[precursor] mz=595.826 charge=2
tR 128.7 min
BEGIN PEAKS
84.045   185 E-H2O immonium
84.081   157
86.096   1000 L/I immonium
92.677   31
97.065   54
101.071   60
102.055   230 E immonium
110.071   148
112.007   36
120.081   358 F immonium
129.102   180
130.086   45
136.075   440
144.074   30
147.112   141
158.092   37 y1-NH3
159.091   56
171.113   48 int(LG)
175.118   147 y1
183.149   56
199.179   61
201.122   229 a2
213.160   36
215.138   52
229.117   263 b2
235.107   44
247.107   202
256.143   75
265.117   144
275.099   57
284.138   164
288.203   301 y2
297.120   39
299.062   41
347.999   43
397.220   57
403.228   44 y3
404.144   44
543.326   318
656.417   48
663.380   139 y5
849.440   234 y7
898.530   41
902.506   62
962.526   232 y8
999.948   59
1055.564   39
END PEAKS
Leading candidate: VELGELFDIR, probability 99%
Source protein: DUF885 domain-containing protein (MEDL_157, A0A8S3PLY4)
Protein positions: 256-265
Species: Mytilus edulis
Order not fixed by the main ion series: V1-E2, G4-E5, L6-F7

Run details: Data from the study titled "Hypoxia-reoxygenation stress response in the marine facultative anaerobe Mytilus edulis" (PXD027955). Species sampled: Mytilus edulis. Experimental condition: material: digestive gland mitochondria; extract: phosphoprotein enrichment; treatment: normoxic control. Protease: trypsin. What were the spectra measured on? Q Exactive.